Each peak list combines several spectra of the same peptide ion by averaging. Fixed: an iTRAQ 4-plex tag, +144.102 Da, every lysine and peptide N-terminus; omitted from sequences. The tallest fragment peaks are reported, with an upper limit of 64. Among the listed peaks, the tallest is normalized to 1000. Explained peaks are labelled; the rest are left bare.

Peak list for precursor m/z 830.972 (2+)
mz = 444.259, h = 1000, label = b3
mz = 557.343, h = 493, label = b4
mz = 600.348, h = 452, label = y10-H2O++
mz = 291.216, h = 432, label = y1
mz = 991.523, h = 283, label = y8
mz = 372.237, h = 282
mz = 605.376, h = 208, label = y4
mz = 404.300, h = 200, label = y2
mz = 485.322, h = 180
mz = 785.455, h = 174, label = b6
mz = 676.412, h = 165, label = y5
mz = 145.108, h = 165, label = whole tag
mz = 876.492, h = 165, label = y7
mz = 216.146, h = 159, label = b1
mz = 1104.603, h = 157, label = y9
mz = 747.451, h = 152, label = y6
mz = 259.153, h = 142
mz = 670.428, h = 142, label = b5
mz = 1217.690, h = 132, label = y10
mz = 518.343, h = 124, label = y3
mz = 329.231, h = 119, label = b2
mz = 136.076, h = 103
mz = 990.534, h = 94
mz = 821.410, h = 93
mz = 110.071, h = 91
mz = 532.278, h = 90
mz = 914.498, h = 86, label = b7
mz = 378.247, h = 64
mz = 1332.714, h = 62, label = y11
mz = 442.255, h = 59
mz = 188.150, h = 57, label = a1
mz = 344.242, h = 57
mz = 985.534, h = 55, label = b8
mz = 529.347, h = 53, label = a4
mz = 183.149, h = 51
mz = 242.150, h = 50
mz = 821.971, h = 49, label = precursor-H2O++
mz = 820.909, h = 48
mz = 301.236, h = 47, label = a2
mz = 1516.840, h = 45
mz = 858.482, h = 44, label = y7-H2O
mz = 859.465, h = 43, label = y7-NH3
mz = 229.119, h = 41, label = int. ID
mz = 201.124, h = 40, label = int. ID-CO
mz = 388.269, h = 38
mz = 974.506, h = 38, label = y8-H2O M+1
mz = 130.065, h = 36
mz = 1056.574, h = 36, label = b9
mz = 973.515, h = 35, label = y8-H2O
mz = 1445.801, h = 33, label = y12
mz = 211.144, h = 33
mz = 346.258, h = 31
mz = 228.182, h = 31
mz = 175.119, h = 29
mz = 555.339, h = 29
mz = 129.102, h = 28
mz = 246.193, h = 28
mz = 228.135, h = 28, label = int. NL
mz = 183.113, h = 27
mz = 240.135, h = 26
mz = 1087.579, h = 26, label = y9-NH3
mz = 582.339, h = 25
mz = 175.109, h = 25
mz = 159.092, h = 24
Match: AIDLIDEAASNLK
Match confidence: 99%
Alternatives: none close
PTMs: only the fixed ones; Theoretical neutral mass: 1659.9287 Da; Explained intensity: 75%; Backbone bonds with an ion: 12 of 12

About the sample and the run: Sampled organism(s): Plasmodium falciparum. Fragment ions were generated by HCD.